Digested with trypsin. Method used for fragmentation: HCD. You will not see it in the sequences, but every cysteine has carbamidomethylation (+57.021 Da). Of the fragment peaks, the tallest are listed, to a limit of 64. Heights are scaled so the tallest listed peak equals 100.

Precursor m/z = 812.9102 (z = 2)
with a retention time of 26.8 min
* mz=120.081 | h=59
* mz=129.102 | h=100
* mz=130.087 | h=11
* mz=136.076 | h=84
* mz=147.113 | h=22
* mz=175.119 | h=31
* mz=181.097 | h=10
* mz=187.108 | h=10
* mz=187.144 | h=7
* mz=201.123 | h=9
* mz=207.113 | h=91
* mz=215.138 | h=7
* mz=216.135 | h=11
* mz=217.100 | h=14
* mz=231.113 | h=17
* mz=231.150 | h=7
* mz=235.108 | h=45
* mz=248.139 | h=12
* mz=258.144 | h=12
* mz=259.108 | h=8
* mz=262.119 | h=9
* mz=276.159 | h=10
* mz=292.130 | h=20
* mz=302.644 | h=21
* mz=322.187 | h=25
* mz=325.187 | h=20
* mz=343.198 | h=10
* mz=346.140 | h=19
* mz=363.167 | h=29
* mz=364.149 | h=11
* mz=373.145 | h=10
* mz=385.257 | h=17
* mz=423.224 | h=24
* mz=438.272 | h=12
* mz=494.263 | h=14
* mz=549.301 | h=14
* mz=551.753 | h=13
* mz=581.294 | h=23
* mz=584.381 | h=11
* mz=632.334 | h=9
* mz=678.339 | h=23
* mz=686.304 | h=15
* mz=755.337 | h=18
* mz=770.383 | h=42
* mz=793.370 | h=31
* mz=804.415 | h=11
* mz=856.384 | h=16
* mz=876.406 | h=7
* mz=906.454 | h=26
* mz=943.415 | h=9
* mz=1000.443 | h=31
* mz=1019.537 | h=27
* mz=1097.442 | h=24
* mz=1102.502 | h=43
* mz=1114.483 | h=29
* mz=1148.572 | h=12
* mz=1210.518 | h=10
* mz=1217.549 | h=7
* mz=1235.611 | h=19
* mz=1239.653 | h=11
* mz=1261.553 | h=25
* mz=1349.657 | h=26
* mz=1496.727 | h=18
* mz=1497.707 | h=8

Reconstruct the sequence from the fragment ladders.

Precursor record: m/z 812.9102 | charge 2+ | neutral mass 1623.806 Da.

We read the y series from the C-terminus, starting from water plus a proton (19.018):
y1 175.119: +156.101 = R
y ion 549.301: +374.182 = a stretch of undetermined residues
y ion 678.339: +129.038 = E
y ion 793.370: +115.031 = D
y ion 906.454: +113.084 = L/I
y ion 1019.537: +113.083 = L/I
y ion 1148.572: +129.035 = E
y ion 1235.611: +87.039 = S
y ion 1349.657: +114.046 = N
y ion 1496.727: +147.070 = F
From the final y ion to the full peptide (MH+): 128.09 = K

Result: KFNSELLDE{374.182}R, incomplete where a mass is shown. Leu and Ile weigh the same, so both are written L.

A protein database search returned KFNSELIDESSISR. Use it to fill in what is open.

374.182 Da is SSIS, whose residues add up to 374.180.
The whole peptide comes to 1623.810 Da, against 1623.806 measured.

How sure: almost certain
Annotated peaks:
120.08  Imm-F
175.12  y1
549.30  y5
678.34  y6
793.37  y7
906.45  y8
1019.54  y9
1148.57  y10
1235.61  y11
1349.66  y12
1496.73  y13
Looks chimeric with: FSEVLGLSKEEDPEEDEKAER/3 at m/z 812.72, with b2 235.11, b3 364.15, y5 632.33, y7 876.41, y9 1102.50